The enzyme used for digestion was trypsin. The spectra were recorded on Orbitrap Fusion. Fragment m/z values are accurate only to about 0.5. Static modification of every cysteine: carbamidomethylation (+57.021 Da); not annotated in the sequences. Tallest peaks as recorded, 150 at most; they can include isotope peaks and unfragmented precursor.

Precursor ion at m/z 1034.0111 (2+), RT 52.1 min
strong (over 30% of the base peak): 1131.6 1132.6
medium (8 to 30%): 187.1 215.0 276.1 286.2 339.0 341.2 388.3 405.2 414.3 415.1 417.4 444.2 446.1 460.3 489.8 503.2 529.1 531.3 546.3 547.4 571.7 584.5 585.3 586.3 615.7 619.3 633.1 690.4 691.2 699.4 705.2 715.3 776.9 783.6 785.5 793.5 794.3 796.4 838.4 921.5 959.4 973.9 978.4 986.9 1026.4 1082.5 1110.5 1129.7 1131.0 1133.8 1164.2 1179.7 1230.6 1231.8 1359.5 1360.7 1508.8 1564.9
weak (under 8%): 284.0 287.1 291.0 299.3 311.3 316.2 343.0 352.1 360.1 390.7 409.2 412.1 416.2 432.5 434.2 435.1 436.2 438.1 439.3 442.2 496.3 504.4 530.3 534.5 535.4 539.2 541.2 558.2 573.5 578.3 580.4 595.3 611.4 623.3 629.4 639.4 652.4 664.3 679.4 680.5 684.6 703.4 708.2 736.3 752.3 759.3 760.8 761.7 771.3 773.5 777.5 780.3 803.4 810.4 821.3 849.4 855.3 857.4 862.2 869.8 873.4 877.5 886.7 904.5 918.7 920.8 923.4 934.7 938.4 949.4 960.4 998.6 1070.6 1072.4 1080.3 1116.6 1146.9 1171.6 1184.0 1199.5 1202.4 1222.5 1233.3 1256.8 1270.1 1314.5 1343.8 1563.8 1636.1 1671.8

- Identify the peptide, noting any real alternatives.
  DVAFAGFEVPIQMDISAEK, very high

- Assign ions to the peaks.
  187.1 a2, 215.0 b2, 276.1 y2, 286.2 b3, 405.2 a4, 434.2 y4, 547.4 y5, 615.7 y11++, 690.4 b7-H2O, 708.2 b7, 921.5 y8, 1131.6 y10, 1132.6 y10 isotope, 1230.6 y11

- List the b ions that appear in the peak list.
  b2, b3 and b7.

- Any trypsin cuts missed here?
  No missed sites.

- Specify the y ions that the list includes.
  y2, y4, y5, y8, y10 and y11.